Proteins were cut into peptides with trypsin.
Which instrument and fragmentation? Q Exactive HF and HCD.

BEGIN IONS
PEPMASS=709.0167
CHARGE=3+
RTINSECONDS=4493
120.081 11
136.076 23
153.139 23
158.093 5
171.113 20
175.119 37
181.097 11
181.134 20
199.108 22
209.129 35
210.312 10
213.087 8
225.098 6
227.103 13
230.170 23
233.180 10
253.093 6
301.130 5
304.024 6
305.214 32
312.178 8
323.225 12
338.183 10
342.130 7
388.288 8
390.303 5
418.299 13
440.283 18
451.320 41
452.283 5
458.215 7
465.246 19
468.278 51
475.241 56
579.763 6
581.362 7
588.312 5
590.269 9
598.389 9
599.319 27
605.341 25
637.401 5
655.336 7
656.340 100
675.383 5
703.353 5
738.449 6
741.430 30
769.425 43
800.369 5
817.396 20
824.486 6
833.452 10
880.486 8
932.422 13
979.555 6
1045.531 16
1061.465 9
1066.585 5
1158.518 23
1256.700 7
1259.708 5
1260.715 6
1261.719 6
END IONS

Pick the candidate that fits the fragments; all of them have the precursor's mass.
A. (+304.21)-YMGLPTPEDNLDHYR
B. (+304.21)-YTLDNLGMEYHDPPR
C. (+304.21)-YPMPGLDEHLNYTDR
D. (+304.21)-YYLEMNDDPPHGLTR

A. Matches (b and y ions) = 14 for A, 2 for B, 2 for C and 2 for D.

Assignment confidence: 99%
Peak annotations:
imm(Y)	136.08
y1-NH3	158.09
GL internal	171.11
y1	175.12
PT-H2O internal	181.10
PT internal	199.11
DH-CO internal	225.10
PE internal	227.10
DH internal	253.09
HY internal	301.13
cleaved tag	305.21
y2	338.18
PED internal	342.13
a1	440.28
y3-NH3	458.22
b1	468.28
y3	475.24
y9++	579.76
y4	590.27
b2	599.32
b3	656.34
y5	703.35
a4	741.43
b4	769.43
y6-NH3	800.37
y6	817.40
y7	932.42
y8	1061.47
y9	1158.52